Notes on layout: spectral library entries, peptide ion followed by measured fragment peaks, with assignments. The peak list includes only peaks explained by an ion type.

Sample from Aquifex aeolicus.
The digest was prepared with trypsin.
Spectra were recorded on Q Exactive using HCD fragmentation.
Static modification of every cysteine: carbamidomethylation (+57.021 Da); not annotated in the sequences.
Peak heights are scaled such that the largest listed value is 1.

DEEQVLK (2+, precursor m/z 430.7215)
217.082,1.00 a2
240.098,0.12 internal EQ-H2O
242.186,0.07 y2-H2O
245.077,0.37 b2
258.108,0.18 internal EQ
260.197,0.48 y2
339.165,0.15 internal EQV-H2O
357.176,0.16 internal EQV
359.265,0.20 y3
469.312,0.07 y4-H2O
487.323,0.20 y4
502.177,0.07 b4
598.356,0.19 y5-H2O
616.366,0.78 y5
727.404,0.07 y6-H2O
Confidence in the match: 99%

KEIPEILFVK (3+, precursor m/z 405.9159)
199.180,0.63 internal IL-CO
227.174,0.29 internal IL
233.163,0.35 internal LF-CO
246.182,0.46 y2
261.160,0.46 internal LF
353.219,0.35 b3-H2O
371.229,0.88 b3
393.251,1.00 y3
468.283,0.22 b4
506.335,0.66 y4
597.327,0.72 b5
619.417,0.32 y5
710.411,0.35 b6
Confidence in the match: 99%

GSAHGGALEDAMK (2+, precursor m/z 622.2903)
278.154,0.22 y2
325.163,0.55 a4
349.193,0.31 y3
353.158,0.34 b4
410.177,0.16 b5
514.747,0.77 y10(2+)
613.283,0.23 precursor-H2O(2+)
651.323,0.25 b8
834.408,0.27 y8
891.424,1.00 y9
895.394,0.36 b10
966.426,0.46 b11
1097.474,0.20 b12
Confidence in the match: 99%

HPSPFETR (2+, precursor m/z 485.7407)
157.097,0.12 internal PS-CO
175.119,0.31 y1
185.092,0.15 internal PS
235.119,0.91 b2
276.167,0.34 y2
325.169,0.27 y5(2+)
368.687,0.07 y6(2+)
417.214,0.16 y7(2+)
476.734,0.48 precursor-H2O(2+)
649.330,0.55 y5
718.351,0.24 y6-H2O
736.363,0.50 y6
833.415,1.00 y7
Confidence in the match: 98%